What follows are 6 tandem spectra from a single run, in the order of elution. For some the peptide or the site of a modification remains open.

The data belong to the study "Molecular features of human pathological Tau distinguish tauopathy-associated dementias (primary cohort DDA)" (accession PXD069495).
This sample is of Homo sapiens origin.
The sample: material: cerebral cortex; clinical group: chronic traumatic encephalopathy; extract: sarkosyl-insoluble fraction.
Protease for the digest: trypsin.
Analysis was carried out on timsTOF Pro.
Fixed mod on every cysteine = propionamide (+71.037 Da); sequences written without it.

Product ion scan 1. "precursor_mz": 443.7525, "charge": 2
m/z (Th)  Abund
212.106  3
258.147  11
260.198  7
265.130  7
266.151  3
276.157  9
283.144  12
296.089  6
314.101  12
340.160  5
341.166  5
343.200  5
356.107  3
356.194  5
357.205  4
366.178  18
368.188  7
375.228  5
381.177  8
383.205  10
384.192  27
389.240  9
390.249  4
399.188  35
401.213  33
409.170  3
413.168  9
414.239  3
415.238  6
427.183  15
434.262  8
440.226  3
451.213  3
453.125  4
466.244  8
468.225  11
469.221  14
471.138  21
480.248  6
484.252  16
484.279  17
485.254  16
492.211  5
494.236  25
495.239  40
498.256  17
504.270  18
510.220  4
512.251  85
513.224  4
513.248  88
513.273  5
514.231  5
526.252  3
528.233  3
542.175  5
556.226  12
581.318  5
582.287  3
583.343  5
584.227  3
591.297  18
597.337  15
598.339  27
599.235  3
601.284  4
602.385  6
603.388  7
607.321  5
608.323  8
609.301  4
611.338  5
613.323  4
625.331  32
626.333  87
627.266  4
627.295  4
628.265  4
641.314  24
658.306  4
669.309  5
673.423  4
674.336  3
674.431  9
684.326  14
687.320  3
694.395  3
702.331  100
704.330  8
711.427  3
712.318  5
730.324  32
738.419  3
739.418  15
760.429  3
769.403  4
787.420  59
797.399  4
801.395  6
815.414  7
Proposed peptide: VLT[-18.0106]SDIEK
ID confidence: 35%
Ion assignments:
ion	m/z
y_2-H2O	258.147
y_2	276.157
y_3	389.240
b_5-H2O	480.248
b_5	498.256
y_4	504.270
a_6	583.343
y_5	591.297
b_6	611.338
y_6	674.336
y_7-H2O	769.403
y_7	787.420

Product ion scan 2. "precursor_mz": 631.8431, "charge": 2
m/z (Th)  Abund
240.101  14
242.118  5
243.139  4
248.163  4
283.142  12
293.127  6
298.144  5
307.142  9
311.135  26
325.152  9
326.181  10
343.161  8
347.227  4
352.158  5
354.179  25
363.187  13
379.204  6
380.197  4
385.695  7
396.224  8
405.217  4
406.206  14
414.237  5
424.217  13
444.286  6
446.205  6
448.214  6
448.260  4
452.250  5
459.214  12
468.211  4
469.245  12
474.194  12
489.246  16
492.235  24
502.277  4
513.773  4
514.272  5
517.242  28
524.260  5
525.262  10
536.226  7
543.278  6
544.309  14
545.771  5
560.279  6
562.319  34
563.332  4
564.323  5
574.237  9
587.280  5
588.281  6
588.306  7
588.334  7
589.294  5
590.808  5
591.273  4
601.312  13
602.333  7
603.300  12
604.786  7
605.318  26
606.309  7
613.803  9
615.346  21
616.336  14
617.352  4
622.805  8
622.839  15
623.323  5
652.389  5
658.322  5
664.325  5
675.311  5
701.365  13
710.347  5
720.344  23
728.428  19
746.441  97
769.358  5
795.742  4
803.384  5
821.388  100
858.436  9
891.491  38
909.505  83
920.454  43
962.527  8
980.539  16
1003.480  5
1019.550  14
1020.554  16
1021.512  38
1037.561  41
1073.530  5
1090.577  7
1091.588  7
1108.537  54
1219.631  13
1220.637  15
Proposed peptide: AT[-18.0106]AGAYIASQTVK
ID confidence: 85%
Protein: Proteasome subunit beta type-5 (PSMB5, P28074)
Ion assignments:
ion	m/z
b_4	283.142
a_5	326.181
y_3	347.227
b_5	354.179
int. GAYI	405.217
a_6	489.246
b_6	517.242
y_5-H2O	544.309
y_5	562.319
y_6-H2O	615.346
y_6-NH3	616.336
p-H2O++	622.839
p-NH3++	623.323
b_8	701.365
y_7-H2O	728.428
y_7	746.441
y_8-H2O	891.491
y_8	909.505
y_9-H2O	962.527
y_9	980.539
y_10-H2O	1019.550
y_10-NH3	1020.554
y_10	1037.561
y_11-H2O	1090.577
y_11-NH3	1091.588

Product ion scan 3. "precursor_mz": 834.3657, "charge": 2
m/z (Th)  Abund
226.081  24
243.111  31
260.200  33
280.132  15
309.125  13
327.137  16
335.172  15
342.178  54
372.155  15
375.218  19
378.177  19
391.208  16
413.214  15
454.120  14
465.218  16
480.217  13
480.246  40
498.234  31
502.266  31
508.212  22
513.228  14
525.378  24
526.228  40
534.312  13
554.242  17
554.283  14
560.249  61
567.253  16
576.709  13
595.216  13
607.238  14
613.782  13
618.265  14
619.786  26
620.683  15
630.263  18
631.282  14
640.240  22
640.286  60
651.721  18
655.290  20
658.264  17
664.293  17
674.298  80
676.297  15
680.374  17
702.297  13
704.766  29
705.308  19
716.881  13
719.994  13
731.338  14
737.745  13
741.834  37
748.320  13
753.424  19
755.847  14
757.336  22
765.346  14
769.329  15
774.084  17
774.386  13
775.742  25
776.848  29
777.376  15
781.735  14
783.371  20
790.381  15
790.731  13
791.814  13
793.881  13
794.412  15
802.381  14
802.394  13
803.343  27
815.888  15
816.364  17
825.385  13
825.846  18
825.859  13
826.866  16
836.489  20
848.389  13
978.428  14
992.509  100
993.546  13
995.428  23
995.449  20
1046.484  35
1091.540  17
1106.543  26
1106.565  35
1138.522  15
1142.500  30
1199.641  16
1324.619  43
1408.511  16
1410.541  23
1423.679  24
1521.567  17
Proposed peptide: DATTHFETTCDDIK
ID confidence: 99%
Protein: Rab GDP dissociation inhibitor beta (GDI2, P50395)
Ion assignments:
ion	m/z
y_2	260.200
y_3	375.218
b_5-H2O	508.212
b_5	526.228
y_10-H2O++	631.282
y_10++	640.286
b_6-H2O	655.290
y_5	664.293
b_12++	704.766
y_6-NH3	748.320
y_6	765.346
y_13++	776.848
p-NH3++	825.846
y_7-H2O	848.389
y_8-NH3	978.428
y_8	995.428
y_9	1142.500
b_12	1408.511

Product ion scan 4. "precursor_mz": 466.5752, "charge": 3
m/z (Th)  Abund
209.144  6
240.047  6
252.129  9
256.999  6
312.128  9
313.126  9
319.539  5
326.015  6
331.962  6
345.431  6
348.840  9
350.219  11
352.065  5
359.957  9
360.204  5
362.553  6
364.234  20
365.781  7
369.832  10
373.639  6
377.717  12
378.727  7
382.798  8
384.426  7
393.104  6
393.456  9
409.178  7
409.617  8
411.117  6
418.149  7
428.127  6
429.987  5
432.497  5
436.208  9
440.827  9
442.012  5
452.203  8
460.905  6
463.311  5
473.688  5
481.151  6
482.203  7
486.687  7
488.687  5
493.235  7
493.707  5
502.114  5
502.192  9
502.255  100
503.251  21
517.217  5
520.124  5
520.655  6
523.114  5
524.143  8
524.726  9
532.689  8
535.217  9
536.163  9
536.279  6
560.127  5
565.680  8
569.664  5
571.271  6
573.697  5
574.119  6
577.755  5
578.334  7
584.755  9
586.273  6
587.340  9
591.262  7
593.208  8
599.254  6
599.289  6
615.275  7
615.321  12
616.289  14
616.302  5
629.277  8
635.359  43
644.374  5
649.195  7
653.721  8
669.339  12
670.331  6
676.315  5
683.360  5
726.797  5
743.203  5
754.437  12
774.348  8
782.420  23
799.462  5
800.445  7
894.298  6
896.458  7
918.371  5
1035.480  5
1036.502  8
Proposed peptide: ILHVN[+0.9840]GFNPEEK
ID confidence: 98%
Protein: Guanine nucleotide-binding protein G(olf) subunit alpha (GNAL, P38405)
Ion assignments:
ion	m/z
int. LHV	350.219
b_3	364.234
p-NH3+++	460.905
b_4	463.311
y_4	502.255
y_10-NH3++	577.755
b_5	578.334
y_10++	586.273
y_5	616.289
b_6	635.359
b_7	782.420
b_8	896.458
y_8-NH3	918.371

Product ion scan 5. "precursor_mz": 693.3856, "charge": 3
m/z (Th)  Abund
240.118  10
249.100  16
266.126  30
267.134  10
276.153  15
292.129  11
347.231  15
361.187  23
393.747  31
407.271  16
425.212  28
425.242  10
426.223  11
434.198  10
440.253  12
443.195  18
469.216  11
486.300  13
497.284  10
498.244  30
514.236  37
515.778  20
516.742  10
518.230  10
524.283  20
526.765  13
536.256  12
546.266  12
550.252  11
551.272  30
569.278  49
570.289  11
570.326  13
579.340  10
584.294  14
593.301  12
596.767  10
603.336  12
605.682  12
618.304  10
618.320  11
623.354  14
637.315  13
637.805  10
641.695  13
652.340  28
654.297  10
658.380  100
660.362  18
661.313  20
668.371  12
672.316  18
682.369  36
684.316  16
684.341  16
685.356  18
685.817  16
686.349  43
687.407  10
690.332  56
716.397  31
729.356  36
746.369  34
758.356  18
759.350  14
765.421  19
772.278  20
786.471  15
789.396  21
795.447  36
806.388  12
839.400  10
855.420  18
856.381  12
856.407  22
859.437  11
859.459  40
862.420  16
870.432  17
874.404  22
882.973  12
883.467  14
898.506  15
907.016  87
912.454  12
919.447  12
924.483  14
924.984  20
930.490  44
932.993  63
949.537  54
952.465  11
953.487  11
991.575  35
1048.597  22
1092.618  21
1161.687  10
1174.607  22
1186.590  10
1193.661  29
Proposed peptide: HQPGGGK[+27.9949]VQIVYKPVDLSK
ID confidence: 85%
Ion assignments:
ion	m/z
b_2-NH3	249.100
b_2	266.126
y_3	347.231
y_7++	393.747
int. PGGGK[+27.9949]	425.212
int. PVDL	425.242
int. KPVD	440.253
b_10++	515.778
int. PGGGK[+27.9949]V	524.283
y_6	658.380
b_7-H2O	672.316
b_7	690.332
y_7	786.471
b_8	789.396
y_17-NH3++	898.506
y_17++	907.016
y_8	949.537
y_9	1048.597
y_10	1161.687

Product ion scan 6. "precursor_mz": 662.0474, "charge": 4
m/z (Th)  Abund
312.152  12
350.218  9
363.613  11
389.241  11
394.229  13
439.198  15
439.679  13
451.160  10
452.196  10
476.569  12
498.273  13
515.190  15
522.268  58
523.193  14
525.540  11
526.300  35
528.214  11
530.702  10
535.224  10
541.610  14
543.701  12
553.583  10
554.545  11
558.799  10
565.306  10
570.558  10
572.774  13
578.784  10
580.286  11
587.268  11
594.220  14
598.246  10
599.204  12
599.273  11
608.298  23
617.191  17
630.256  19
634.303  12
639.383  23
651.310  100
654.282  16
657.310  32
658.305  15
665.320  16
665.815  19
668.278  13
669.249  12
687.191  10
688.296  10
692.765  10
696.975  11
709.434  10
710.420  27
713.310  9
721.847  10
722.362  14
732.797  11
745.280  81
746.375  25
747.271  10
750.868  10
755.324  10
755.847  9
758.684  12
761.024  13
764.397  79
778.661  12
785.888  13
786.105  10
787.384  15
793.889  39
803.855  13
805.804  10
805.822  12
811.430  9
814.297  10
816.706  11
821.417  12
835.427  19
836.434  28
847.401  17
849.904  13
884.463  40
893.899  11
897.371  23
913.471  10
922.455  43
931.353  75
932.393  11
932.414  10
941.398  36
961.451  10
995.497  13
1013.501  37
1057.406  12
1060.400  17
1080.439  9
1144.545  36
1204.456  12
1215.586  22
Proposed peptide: KPDCDDW[+15.9949]ESGLN[-17.0265]AMECALHLEK
ID confidence: 30%
Other possibilities: KPDCDDWESGLN[-17.0265]AM[+15.9949]ECALHLEK - 10%
Same sequence; the site is what is uncertain.
Ion assignments (top candidate):
ion	m/z
y_3	389.241
y_4	526.300
y_9++	572.774
y_10++	608.298
int. PDCDD	617.191
b_5	630.256
y_16+++	634.303
y_5	639.383
y_6	710.420
b_6	745.280
y_15++	849.904
y_7	884.463
y_8-H2O	995.497
y_8	1013.501
y_9	1144.545
y_10	1215.586